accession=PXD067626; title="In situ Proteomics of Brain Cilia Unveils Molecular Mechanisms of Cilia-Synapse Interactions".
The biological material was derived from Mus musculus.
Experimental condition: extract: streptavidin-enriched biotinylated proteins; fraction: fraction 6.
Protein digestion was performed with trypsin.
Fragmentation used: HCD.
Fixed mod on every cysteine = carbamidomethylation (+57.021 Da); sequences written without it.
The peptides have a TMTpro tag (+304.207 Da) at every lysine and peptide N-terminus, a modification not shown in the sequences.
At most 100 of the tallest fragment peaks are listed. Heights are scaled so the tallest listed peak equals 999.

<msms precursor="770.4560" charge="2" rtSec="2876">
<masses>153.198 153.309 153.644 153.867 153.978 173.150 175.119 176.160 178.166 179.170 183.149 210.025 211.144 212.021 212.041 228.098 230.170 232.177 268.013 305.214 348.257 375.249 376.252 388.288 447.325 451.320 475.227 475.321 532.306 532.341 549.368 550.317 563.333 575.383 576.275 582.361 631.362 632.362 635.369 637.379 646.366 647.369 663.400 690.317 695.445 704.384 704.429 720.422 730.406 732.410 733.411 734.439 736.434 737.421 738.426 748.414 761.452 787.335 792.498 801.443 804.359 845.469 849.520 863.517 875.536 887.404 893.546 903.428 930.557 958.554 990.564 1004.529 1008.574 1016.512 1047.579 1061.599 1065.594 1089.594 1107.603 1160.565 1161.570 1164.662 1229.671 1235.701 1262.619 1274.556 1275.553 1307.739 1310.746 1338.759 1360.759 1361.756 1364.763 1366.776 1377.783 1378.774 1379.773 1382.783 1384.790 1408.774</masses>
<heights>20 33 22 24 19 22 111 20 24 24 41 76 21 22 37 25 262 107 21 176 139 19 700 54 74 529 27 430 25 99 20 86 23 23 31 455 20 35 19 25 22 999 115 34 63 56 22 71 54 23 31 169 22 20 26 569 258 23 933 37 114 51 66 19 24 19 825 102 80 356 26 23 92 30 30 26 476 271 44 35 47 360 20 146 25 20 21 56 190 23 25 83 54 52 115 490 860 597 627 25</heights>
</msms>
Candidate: AVGDTPIMK [0.99]
Molecular formula: C56[13C]14H120N12[15N]4O19S
Precursor mass error: -0.8 ppm
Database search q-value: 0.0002
Protein match: Ubiquitin-like protein ATG12 (Atg12, Q9CQY1)
Neutral mass: 1538.897 Da
Peaks accounted for: int. PI-CO (183.149), int. PI (211.144), whole tag (305.214), a1+ (348.257), b1+ (376.252), a2+ (447.325), y1+ (451.320), b2+ (475.321), b3+ (532.341), y2+ (582.361), b4+ (647.369), y3+ (695.445), a5+ (720.422), b5-H2O+ (730.406), b5+ (748.414), precursor-H2O++ (761.452), y4+ (792.498), b6+ (845.469), y5-H2O+ (875.536), y5+ (893.546), a7+ (930.557), b7+ (958.554), y6-H2O+ (990.564), y6+ (1008.574), y7-H2O+ (1047.579), a8+ (1061.599), y7+ (1065.594), b8+ (1089.594), y8+ (1164.662)